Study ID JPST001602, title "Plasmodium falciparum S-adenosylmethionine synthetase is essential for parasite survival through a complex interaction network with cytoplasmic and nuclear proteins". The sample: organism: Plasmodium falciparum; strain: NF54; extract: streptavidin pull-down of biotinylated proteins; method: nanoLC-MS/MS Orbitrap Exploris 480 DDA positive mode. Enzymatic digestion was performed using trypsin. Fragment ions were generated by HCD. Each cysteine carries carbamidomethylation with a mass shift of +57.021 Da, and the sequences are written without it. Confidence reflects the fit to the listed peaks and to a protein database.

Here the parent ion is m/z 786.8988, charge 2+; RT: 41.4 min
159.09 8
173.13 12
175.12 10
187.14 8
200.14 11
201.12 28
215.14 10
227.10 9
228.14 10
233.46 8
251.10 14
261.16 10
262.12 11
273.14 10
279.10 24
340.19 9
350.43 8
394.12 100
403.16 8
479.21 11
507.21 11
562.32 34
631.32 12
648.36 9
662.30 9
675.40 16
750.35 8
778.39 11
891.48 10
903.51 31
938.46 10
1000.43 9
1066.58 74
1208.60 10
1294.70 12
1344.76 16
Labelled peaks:
- 562.32: y5+
- 675.40: y6+ +I
- 903.51: y8+ +DI
- 1066.58: y9+ +Y
- 1294.70: y11+ +DI
- 279.10: b2+ +YD
- 394.12: b3+ +D
- 507.21: b4+ +I
- 251.10: a2+
- 479.21: a4+
- 778.39: p-NH3++
- 173.13: internal-SI-CO
- 187.14: internal-IT-CO
- 201.12: internal-SI
- 215.14: internal-IT
Putative peptide: YDDIYDIITNSIK (0.99)
Modified residues: none; Chemical formula: C71H109N15O25; Theoretical neutral mass: 1571.7719 Da; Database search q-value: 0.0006; Observed mass: 1571.783 Da